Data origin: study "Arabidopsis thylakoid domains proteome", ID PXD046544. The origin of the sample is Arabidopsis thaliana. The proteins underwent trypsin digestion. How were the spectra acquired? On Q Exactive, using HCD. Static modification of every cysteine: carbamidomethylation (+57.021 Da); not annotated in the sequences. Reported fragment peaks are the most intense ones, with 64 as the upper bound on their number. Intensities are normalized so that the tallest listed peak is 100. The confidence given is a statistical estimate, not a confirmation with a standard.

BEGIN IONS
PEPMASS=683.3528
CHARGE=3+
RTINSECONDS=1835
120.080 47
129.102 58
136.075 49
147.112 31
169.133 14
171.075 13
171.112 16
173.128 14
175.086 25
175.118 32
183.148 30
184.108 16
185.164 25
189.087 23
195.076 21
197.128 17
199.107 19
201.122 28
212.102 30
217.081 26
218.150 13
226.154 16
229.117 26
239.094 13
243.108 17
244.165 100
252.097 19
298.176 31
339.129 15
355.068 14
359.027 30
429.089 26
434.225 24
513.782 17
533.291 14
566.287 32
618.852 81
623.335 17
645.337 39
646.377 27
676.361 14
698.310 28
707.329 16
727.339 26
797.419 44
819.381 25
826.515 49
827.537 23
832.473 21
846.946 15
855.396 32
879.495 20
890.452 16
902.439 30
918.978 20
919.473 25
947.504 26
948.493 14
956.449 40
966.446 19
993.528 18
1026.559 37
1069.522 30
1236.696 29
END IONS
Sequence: unknown
Observed mass: 2047.037 Da